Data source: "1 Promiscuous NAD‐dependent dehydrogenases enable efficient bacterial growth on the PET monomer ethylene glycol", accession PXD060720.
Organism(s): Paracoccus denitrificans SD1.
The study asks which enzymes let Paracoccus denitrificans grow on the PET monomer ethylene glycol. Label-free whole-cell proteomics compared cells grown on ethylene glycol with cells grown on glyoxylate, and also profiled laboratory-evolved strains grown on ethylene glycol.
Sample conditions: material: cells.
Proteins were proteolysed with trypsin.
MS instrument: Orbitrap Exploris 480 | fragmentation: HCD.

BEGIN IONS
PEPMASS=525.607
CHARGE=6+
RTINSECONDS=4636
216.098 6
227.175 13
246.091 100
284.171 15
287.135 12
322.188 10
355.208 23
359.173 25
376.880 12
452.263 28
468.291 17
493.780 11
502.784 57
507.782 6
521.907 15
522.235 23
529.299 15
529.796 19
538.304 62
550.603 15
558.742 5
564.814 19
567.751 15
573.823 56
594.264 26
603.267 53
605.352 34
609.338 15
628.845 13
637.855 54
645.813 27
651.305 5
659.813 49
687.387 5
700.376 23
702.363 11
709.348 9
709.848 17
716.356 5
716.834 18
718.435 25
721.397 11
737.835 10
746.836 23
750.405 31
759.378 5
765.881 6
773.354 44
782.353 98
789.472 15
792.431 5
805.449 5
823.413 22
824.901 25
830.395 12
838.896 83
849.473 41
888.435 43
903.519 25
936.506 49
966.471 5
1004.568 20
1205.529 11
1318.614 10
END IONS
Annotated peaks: y2 +HK at 284.171, y3 +A at 355.208, y4 +I at 468.291, y5 +H at 605.352, y6 +L at 718.435, y7 +A at 789.472, y8 +N at 903.519, y8(2+) at 452.263, y9 +T at 1004.568, y9(2+) at 502.784, y10(2+) +A at 538.304, y11(2+) +A at 573.823, y12(2+) +A at 609.338, y13(2+) +G at 637.855, y14(2+) +V at 687.387, b2 +MN at 246.091, b3 +I at 359.173, b6 +PVF at 702.363, b13(2+) at 746.836, b14(2+) +A at 782.353, b14(3+) at 521.907, b15(2+) +I at 838.896, b16(2+) +V at 888.435, b18(2+) +VG at 966.471, y9-H2O(2+) at 493.780, y10-H2O(2+) at 529.299, y10-NH3(2+) at 529.796, y11-H2O(2+) at 564.814, y13-H2O(2+) at 628.845, b13-H2O(2+) at 737.835, b14-H2O(2+) at 773.354, b15-NH3(2+) at 830.395, internal TN at 216.098, internal ATN at 287.135, internal ALH at 322.188
Plausible peptides:
  MNIPVFHDDQHGTAIVVGAAATNALHIAHK | confident, 99%
Modified residues: none
Elemental formula: C139H218N42O40S
Calculated mass: 3147.6036 Da
Intensity explained: 65%
Bond coverage: 19 of 29
Organism: Paracoccus denitrificans
Neutral mass: 3147.598 Da
Order not fixed by the main ion series: M1-N2, P4-F6, H7-T13, H29-K30